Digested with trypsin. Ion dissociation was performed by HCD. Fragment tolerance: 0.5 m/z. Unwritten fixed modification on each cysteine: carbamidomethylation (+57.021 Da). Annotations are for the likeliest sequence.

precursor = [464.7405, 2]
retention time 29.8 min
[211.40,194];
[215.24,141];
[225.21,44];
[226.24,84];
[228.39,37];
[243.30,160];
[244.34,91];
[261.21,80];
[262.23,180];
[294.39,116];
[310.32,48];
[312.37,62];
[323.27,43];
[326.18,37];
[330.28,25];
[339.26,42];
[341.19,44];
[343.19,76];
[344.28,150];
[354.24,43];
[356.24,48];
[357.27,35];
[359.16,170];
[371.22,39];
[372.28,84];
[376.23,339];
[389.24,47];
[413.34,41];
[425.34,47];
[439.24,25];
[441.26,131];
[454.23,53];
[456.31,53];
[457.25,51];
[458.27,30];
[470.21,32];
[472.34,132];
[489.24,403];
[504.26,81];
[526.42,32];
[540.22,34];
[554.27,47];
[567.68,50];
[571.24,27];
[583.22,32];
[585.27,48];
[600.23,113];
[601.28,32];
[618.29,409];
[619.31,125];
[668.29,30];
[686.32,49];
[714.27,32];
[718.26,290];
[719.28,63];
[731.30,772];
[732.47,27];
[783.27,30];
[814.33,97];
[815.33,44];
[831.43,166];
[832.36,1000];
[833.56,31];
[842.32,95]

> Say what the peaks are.
718.26: y6; 831.43: y7; 619.31: y5; 814.33: y7-NH3; 372.28: y3-NH3; 504.26: y4; 261.21: y2; 719.28: y6 M+1; 389.24: y3; 425.34: b4; 815.33: y7-NH3 M+1; 371.22: y3-H2O; 540.22: b5; 668.29: b6

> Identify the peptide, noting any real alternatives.
PLVDDQNK
Certainty: 0.99

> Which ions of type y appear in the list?
y2, y3, y4, y5, y6 and y7.

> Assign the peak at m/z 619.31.
The m/z 619.31 peak is y5, meaning the last 5 residues (DDQNK), charge 1+.

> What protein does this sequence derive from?
Inosine-5'-monophosphate dehydrogenase (guaB, P21879), residues 187 to 194.

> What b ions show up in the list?
b4, b5 and b6.